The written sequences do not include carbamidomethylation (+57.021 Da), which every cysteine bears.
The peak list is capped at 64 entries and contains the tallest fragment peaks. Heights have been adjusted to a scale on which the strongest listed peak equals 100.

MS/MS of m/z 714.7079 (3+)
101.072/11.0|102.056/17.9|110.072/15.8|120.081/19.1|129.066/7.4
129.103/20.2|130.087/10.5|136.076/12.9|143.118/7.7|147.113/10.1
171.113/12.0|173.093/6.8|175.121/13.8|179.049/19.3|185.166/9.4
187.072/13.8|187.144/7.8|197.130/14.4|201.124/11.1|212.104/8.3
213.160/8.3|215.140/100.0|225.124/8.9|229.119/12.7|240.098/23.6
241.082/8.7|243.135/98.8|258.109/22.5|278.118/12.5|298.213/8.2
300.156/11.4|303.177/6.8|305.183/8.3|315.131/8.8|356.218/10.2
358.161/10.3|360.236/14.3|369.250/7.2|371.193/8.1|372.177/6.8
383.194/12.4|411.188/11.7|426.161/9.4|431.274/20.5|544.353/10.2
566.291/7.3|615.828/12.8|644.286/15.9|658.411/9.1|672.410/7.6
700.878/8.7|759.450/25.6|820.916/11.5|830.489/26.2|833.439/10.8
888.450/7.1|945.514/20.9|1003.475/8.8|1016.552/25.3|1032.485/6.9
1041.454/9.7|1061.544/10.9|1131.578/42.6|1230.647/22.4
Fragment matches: a2 = 215.140, b2 = 243.135, y11 = 1131.578, y8 = 830.489, y7 = 759.450, y10 = 1016.552, int EQ-H2O = 240.098, int EQ = 258.109, y12 = 1230.647, y9 = 945.514, y4 = 431.274, y1-H2O = 129.103, imm. E = 102.056, y3 = 360.236, int EG = 187.072, y12++ = 615.828, int GL = 171.113, y16-NH3++ = 820.916, int EGL = 300.156, imm. Q = 101.072, y1-NH3 = 130.087, y5 = 544.353, b3 = 356.218, y1 = 147.113, int LV-CO = 185.166, b2-H2O = 225.124, int QEG = 315.131, y14++ = 700.878, int LV = 213.160, int LEQ = 371.193, int GL-CO = 143.118, y6 = 672.410, int AG = 129.066, y11++ = 566.291, int ELE = 372.177
Suggested sequence: LELEQEGLVDADASQLAGRK, 99%
Mods: none; Chemical formula: C90H152N26O34; Mass error: +2.5 ppm; Intensity explained: 68%; Cleavages seen: 14 of 19; From protein: ATP phosphoribosyltransferase (his-2, Q7SDF1); Residues: 163-182; Measured neutral mass: 2141.102 Da; Residues the ladder does not order: L1-E2, E4-E6, G7-L8, G18-R19

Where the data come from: Derived from Neurospora crassa. Mycelia lysed, reduced, alkylated, trypsin digested, C18 desalted; 200 µg peptides enriched for phosphopeptides by Fe3+-NTA IMAC; label-free LC-MS/MS on Q Exactive (HF) for global and phospho-proteome. Conditions of this sample: strain: FGSC 2489; genotype: wild type; medium: Vogel's salts, pre-grown on 2% sucrose; treatment: cellobiose; dose: 0.5%; time: 2 minute. The peptides come from proteins digested with trypsin.